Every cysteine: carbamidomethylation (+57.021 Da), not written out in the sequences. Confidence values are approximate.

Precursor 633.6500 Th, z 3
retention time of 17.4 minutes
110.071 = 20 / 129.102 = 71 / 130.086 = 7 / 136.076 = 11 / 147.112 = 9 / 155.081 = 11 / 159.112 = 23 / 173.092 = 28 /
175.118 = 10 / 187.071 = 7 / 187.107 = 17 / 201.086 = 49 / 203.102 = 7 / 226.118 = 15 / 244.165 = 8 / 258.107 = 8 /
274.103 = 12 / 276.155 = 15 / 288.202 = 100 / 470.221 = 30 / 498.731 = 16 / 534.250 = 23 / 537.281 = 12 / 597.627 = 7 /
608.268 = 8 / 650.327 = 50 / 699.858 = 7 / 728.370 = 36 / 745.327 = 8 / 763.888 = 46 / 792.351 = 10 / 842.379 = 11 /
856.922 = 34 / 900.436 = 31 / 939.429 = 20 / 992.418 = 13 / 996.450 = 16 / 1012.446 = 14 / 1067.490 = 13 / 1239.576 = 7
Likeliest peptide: VSGEAGVPEKRPCEDLR
Reliability: 0.99
Mods: only the fixed ones
Formula: C78H131N25O28S
Theoretical neutral mass: 1897.9316 Da
Precursor mass error: -1.8 ppm
Species: Homo sapiens
Precursor neutral mass: 1897.928 Da
Order not shown by the fragments: G3-E4, P8-E9, K10-D15
Fragment ions:
110.071 = 20 = unassigned / 129.102 = 71 = unassigned / 130.086 = 7 = unassigned / 136.076 = 11 = unassigned / 147.112 = 9 = unassigned / 155.081 = 11 = unassigned / 159.112 = 23 = a2 / 173.092 = 28 = internal EA-CO /
175.118 = 10 = y1 / 187.071 = 7 = internal GE / 187.107 = 17 = b2 / 201.086 = 49 = internal EA / 203.102 = 7 = unassigned / 226.118 = 15 = b3-H2O / 244.165 = 8 = unassigned / 258.107 = 8 = internal GEA /
274.103 = 12 = internal SGE / 276.155 = 15 = unassigned / 288.202 = 100 = y2 / 470.221 = 30 = unassigned / 498.731 = 16 = unassigned / 534.250 = 23 = unassigned / 537.281 = 12 = y8²⁺ / 597.627 = 7 = unassigned /
608.268 = 8 = unassigned / 650.327 = 50 = y10²⁺ / 699.858 = 7 = y11²⁺ / 728.370 = 36 = y12²⁺ / 745.327 = 8 = unassigned / 763.888 = 46 = y13²⁺ / 792.351 = 10 = unassigned / 842.379 = 11 = unassigned /
856.922 = 34 = y15²⁺ / 900.436 = 31 = y16²⁺ / 939.429 = 20 = unassigned / 992.418 = 13 = unassigned / 996.450 = 16 = unassigned / 1012.446 = 14 = unassigned / 1067.490 = 13 = unassigned / 1239.576 = 7 = unassigned

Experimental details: The sample material stems from Homo sapiens. Peptide fragmentation: HCD.